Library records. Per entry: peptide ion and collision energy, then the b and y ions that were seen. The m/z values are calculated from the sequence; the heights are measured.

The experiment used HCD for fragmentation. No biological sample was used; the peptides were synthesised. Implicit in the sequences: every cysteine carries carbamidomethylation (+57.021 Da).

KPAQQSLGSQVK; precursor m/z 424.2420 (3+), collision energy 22
1025.537 = 1 = b10
846.468 = 4 = y8
810.447 = 2 = b8
753.425 = 13 = b7
718.409 = 98 = y7
640.341 = 208 = b6
631.377 = 216 = y6
571.812 = 9 = y11^2
562.807 = 27 = b11^2
553.309 = 80 = b5
523.285 = 2 = y10^2
518.293 = 999 = y5
487.767 = 2 = y9^2
461.272 = 69 = y4
449.243 = 2 = b9^2
425.251 = 48 = b4
423.738 = 10 = y8^2
405.727 = 8 = b8^2
377.216 = 18 = b7^2
374.240 = 16 = y3
359.708 = 28 = y7^2
320.674 = 187 = b6^2
316.192 = 62 = y6^2
297.192 = 19 = b3
277.158 = 50 = b5^2
259.650 = 33 = y5^2
246.181 = 23 = y2
231.140 = 7 = y4^2
226.155 = 37 = b2
213.129 = 22 = b4^2
187.624 = 1 = y3^2
147.113 = 20 = y1

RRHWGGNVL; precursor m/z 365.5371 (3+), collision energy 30
864.434 = 38 = b7
482.255 = 53 = b8^2
450.268 = 8 = b3
432.720 = 999 = b7^2
375.699 = 73 = b6^2
347.188 = 17 = b5^2
318.677 = 12 = b4^2
313.210 = 20 = b2
231.170 = 13 = y2
225.638 = 12 = b3^2
132.102 = 183 = y1

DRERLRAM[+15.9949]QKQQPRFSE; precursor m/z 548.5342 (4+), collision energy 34
891.432 = 144 = y7
763.373 = 319 = y6
682.025 = 41 = b16^3
670.363 = 56 = b5
650.849 = 81 = b10^2
635.315 = 999 = y5
586.801 = 47 = b9^2
519.607 = 311 = b12^3
507.925 = 47 = y12^3
476.921 = 222 = b11^3
446.220 = 37 = y7^2
434.235 = 301 = b10^3
401.178 = 50 = b3
318.161 = 56 = y5^2
279.143 = 37 = b4^2
276.160 = 31 = b6^3
235.092 = 189 = y2
201.093 = 22 = b3^2
148.060 = 832 = y1

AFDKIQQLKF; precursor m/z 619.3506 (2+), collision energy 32
1166.657 = 33 = y9
1019.588 = 645 = y8
944.520 = 514 = b8
904.561 = 244 = y7
831.436 = 535 = b7
776.466 = 477 = y6
703.377 = 402 = b6
663.382 = 299 = y5
583.832 = 211 = y9^2
575.319 = 593 = b5
536.811 = 56 = b9^2
535.324 = 174 = y4
510.298 = 212 = y8^2
462.235 = 205 = b4
452.784 = 159 = y7^2
416.222 = 122 = b7^2
407.265 = 164 = y3
352.192 = 87 = b6^2
334.140 = 168 = b3
294.181 = 999 = y2
219.113 = 440 = b2
166.086 = 294 = y1

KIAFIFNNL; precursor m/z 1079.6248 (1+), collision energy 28
948.530 = 417 = b8
834.487 = 396 = b7
767.409 = 121 = y6
720.444 = 617 = b6
573.376 = 999 = b5
507.256 = 174 = y4
460.292 = 288 = b4
360.188 = 160 = y3

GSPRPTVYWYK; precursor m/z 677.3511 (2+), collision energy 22
1207.589 = 705 = b10
1044.526 = 999 = b9
858.447 = 519 = b8
695.383 = 222 = b7
659.319 = 213 = y4
605.324 = 111 = y9^2
604.298 = 322 = b10^2
522.767 = 339 = b9^2
496.255 = 260 = y3
398.215 = 63 = b4
310.176 = 680 = y2
147.113 = 445 = y1

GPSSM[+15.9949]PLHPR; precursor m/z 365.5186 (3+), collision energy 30
766.403 = 31 = y6
619.367 = 999 = y5
522.315 = 75 = y4
519.263 = 16 = y9^2
476.181 = 15 = b5
470.737 = 229 = y8^2
427.221 = 80 = y7^2
409.231 = 320 = y3
383.705 = 173 = y6^2
310.187 = 266 = y5^2
272.172 = 436 = y2
242.114 = 25 = b3
205.119 = 26 = y3^2
175.119 = 86 = y1
155.081 = 228 = b2

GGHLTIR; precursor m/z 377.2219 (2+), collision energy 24
639.394 = 40 = y5
579.325 = 9 = b6
502.335 = 842 = y4
466.241 = 38 = b5
389.251 = 526 = y3
365.193 = 96 = b4
348.711 = 159 = y6^2
320.200 = 999 = y5^2
288.203 = 59 = y2
252.109 = 506 = b3
175.119 = 162 = y1
115.050 = 13 = b2

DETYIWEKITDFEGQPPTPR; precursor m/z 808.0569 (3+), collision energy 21
1855.839 = 29 = b15
1541.716 = 16 = b12
1394.647 = 76 = b11
1279.620 = 41 = b10
1244.591 = 27 = y11
1178.573 = 76 = b9
1143.543 = 55 = y10
1089.547 = 72 = y18^2
1065.489 = 23 = b8
1039.023 = 84 = y17^2
1028.516 = 49 = y9
957.491 = 193 = y16^2
937.394 = 47 = b7
928.423 = 93 = b15^2
900.949 = 318 = y15^2
881.448 = 136 = y8
864.394 = 49 = b14^2
835.883 = 109 = b13^2
807.910 = 511 = y14^2
771.362 = 85 = b12^2
752.405 = 380 = y7
743.388 = 41 = y13^2
697.827 = 60 = b11^2
695.383 = 57 = y6
640.314 = 29 = b10^2
622.799 = 17 = y11^2
622.272 = 177 = b5
589.790 = 14 = b9^2
572.275 = 13 = y10^2
567.325 = 999 = y5
533.248 = 17 = b8^2
514.762 = 58 = y9^2
509.188 = 126 = b4
470.272 = 75 = y4
346.124 = 136 = b3
284.166 = 593 = y5^2
272.172 = 97 = y2
245.077 = 117 = b2

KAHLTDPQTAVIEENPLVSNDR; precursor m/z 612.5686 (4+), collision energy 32
1275.706 = 44 = b12
1172.554 = 31 = y10
1162.621 = 131 = b11
1063.553 = 86 = b10
1043.512 = 28 = y9
992.516 = 25 = b9
914.469 = 37 = y8
891.468 = 50 = b8
891.455 = 50 = y16^2
824.420 = 138 = b15^2
800.426 = 368 = y7
767.399 = 125 = b14^2
758.385 = 21 = b21^3
703.373 = 321 = y6
702.878 = 139 = b13^2
666.357 = 242 = b6
643.323 = 24 = y11^2
638.356 = 151 = b12^2
590.289 = 999 = y5
581.814 = 348 = b11^2
551.330 = 17 = b5
532.280 = 269 = b10^2
496.762 = 60 = b9^2
491.221 = 551 = y4
450.282 = 18 = b4
446.238 = 68 = b8^2
404.189 = 51 = y3
400.717 = 244 = y7^2
337.198 = 19 = b3
333.682 = 17 = b6^2
200.139 = 17 = b2
175.119 = 173 = y1

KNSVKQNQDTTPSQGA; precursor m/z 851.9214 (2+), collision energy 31
1428.708 = 30 = b13
1274.597 = 30 = y12
1244.623 = 540 = b11
1143.575 = 78 = b10
1042.528 = 53 = b9
807.398 = 43 = b15^2
778.887 = 101 = b14^2
714.857 = 44 = b13^2
685.399 = 29 = b6
622.815 = 56 = b11^2
560.267 = 84 = y6
557.341 = 93 = b5
459.220 = 999 = y5
429.246 = 50 = b4
362.167 = 47 = y4
275.135 = 141 = y3
243.145 = 47 = b2

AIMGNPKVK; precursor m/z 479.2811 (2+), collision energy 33
886.518 = 24 = y8
811.449 = 15 = b8
773.434 = 999 = y7
642.393 = 468 = y6
585.372 = 62 = y5
487.233 = 9 = b5
471.329 = 301 = y4
443.763 = 43 = y8^2
387.221 = 118 = y7^2
374.276 = 13 = y3
321.700 = 6 = y6^2
293.190 = 7 = y5^2
246.181 = 56 = y2
185.128 = 291 = b2
147.113 = 71 = y1

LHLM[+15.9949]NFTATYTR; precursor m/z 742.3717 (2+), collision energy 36
1233.593 = 76 = y10
1120.509 = 71 = y9
973.474 = 240 = y8
859.431 = 112 = y7
772.381 = 6 = b6
712.362 = 135 = y6
685.830 = 74 = y11^2
625.313 = 4 = b5
611.315 = 80 = y5
540.278 = 42 = y4
523.260 = 14 = b9^2
511.270 = 22 = b4
439.230 = 33 = y3
364.234 = 247 = b3
276.167 = 36 = y2
251.150 = 999 = b2
175.119 = 110 = y1